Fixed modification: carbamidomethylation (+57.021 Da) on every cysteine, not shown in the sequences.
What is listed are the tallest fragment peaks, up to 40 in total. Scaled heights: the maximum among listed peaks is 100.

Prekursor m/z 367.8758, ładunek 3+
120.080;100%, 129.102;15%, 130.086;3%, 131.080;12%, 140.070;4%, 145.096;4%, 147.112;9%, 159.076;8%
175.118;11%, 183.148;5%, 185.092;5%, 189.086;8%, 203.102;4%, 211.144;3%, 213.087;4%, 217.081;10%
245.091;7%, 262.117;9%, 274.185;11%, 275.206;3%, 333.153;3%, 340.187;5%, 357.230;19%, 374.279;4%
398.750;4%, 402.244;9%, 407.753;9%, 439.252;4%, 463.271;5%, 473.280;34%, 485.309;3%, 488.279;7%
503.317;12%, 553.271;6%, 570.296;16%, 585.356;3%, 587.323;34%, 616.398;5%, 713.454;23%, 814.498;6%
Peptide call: ASETPIEVKK (almost certain, 99%)
Calculated monoisotopic mass: 1100.6077 Da; Intensity explained: 33%; Bonds covered: 8 of 9; Protein: Uncharacterized protein F44E2.8 (F44E2.8, P34438); Position in protein: 107-116; Taxon: Caenorhabditis elegans; Observed mass: 1100.606 Da; Residues the ladder does not order: A1-S2
Matched peaks: y6 (713.45), y6^2+ (357.23), y1-18 (129.10), y4 (503.32), a2 (131.08), y7^2+ (407.75), y1 (147.11), b2 (159.08), y7 (814.50), y5 (616.40), y8-18^2+ (463.27), int PIE (340.19), int PIEV (439.25), y3 (374.28), y7-18^2+ (398.75), y1-17 (130.09), y4-18 (485.31), y2 (275.21)

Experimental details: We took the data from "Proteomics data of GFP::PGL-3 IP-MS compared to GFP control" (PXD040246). Material from Caenorhabditis elegans was analysed. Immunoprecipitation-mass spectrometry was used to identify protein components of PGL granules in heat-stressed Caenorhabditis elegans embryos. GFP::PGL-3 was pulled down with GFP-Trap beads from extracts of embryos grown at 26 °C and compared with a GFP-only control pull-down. Sample conditions: material: embryos; treatment: heat stress (26 °C); extract: GFP-Trap immunoprecipitation. Protease used: trypsin. MS/MS on Orbitrap Exploris 480, fragmentation by HCD.